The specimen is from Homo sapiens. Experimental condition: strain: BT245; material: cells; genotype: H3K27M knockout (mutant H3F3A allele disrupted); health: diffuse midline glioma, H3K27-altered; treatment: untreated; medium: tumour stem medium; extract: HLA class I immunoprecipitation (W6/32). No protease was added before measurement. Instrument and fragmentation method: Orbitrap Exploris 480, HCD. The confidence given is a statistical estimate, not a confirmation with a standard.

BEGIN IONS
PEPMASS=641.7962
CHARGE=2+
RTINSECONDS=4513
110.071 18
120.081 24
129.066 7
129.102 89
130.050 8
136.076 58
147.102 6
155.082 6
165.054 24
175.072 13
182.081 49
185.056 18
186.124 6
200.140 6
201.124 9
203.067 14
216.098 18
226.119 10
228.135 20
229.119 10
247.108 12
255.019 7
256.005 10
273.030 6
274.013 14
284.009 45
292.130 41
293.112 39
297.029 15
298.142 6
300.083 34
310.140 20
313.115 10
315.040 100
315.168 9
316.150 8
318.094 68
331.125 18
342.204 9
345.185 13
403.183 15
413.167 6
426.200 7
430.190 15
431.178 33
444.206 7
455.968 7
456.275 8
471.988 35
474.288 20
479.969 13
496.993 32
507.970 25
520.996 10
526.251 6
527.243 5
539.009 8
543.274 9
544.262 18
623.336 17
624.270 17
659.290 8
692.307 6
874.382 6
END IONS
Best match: DSDLLDSQVQY (very strong)
Chemical formula: C54H83N13O23; Calculated mass: 1281.5725 Da; Precursor error: +4.2 ppm; Intensity explained: 43%; Bonds covered: 8 of 10; Taxon: Homo sapiens; Measured neutral mass: 1281.578 Da; Residues whose order the peaks leave open: D1-S2, S7-Q8
Ion assignments: 182.081 is y_1; 310.140 is y_2; 203.067 is b_2; 318.094 is b_3; 431.178 is b_4; 544.262 is b_5; 659.290 is b_6; 874.382 is b_8; 292.130 is y_2-H2O; 293.112 is y_2-NH3; 185.056 is b_2-H2O; 300.083 is b_3-H2O; 413.167 is b_4-H2O; 526.251 is b_5-H2O; 175.072 is a_2; 403.183 is a_4; 298.142 is int(SDL-H2O); 313.115 is int(DSQ-H2O); 315.168 is int(SQV); 316.150 is int(SDL); 331.125 is int(DSQ); 342.204 is int(DLL); 430.190 is int(DSQV); 444.206 is int(LDSQ); 136.076 is imm(Y)